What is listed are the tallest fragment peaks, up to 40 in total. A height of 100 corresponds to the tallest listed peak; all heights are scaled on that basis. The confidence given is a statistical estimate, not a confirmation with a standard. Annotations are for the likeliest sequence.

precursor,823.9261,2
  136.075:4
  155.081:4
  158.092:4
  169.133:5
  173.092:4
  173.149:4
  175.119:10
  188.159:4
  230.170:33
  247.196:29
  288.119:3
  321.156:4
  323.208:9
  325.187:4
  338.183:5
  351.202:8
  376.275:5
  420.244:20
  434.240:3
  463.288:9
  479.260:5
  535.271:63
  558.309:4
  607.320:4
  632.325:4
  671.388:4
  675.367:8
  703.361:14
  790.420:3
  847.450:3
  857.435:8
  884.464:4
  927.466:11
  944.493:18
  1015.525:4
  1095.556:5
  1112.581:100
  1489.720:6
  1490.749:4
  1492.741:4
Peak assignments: y1+ +R 175.119, y2+ +Y 338.183, y6+ 790.420, y8+ +PG 944.493, y9+ +A 1015.525, y10+ +P 1112.581, b1+ +[+229.1629]-W[+3.9949] 420.244, b2+ +D 535.271, b3+ +P 632.325, b4+ +A 703.361, b6+ +PG 857.435, y1-NH3+ 158.092, y2-NH3+ 321.156, y8-NH3+ 927.466, y10-NH3+ 1095.556, a4+ 675.367, internal PG 155.081, internal PVQ 325.187, internal PGPV 351.202, internal PGPVQ 479.260, internal PGPVQQ 607.320, Y immonium 136.075, cleaved tag 230.170
Putative IDs:
1) [+229.1629]-W[+3.9949]DPAPGPVQQYR, probability 0.90
Modifications: a TMT 6/10/11-plex tag on the N-terminus and oxidation to kynurenine on W1; Bonds covered: 7 of 11; Order taken from the database: P5-G6, P7-Q10

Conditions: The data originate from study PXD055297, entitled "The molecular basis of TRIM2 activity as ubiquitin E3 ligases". The study covers Homo sapiens and Mus musculus. The sample: method: TMT isobaric labelling, high pH reversed-phase fractionation, nanoLC-MS/MS DDA; fraction: fraction 10. Protein cleavage by trypsin. Fragmentation method: HCD.